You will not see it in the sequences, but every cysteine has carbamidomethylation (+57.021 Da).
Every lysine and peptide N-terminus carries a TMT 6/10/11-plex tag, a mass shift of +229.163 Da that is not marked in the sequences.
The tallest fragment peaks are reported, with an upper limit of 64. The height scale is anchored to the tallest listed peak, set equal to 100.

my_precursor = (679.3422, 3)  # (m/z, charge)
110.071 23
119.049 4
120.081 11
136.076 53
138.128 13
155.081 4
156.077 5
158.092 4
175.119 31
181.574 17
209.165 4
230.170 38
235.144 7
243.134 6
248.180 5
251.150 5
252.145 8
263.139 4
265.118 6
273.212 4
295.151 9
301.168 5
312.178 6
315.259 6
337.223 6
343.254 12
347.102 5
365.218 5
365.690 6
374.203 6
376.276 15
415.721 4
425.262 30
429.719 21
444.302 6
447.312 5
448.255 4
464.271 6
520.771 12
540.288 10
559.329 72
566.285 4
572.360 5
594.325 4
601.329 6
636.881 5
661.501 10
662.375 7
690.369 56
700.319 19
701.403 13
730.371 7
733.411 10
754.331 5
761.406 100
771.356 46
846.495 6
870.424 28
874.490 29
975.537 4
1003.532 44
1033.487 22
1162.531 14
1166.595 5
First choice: ITDMALEYVACDLHR (near certain, 99%)
Mods: only the fixed ones | Precursor error: -1.1 ppm | Cleavages seen: 14 of 14 | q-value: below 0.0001 | Protein match: F-box/LRR-repeat protein 16 (Fbxl16, A2RT62) | Protein positions: 359-373 | Protein's organism: Mus musculus | Measured neutral mass: 2035.005 Da
Labelled peaks:
  110.071 immonium H
  136.076 immonium Y
  158.092 y1-NH3
  175.119 y1
  230.170 cleaved tag
  235.144 int. YV-CO
  243.134 int. LE
  251.150 int. LH
  263.139 int. YV
  295.151 y2-NH3
  312.178 y2
  315.259 a1
  343.254 b1
  347.102 int. ACD
  425.262 y3
  444.302 b2
  540.288 y4
  559.329 b3
  662.375 a4
  690.369 b4
  700.319 y5
  733.411 a5
  754.331 y6-NH3
  761.406 b5
  771.356 y6
  846.495 a6
  870.424 y7
  874.490 b6
  975.537 a7
  1003.532 b7
  1033.487 y8
  1162.531 y9
  1166.595 b8

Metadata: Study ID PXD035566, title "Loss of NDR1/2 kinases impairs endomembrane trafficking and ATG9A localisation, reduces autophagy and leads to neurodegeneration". The sample was obtained from Mus musculus. The study asks how loss of the kinases NDR1 and NDR2 in neurons affects brain proteostasis, endocytosis and autophagy. Hippocampi from five neuron-specific Ndr1/2 double knockout mice and five control littermates at postnatal day 20 were TMT 10-plex labelled and analysed for total proteome and phosphoproteome. Only two runs are deposited: one high-pH fraction of the total proteome acquired with two fragmentation methods. Protein digestion was performed with trypsin. Spectra were acquired by HCD fragmentation; the instrument was Orbitrap Eclipse.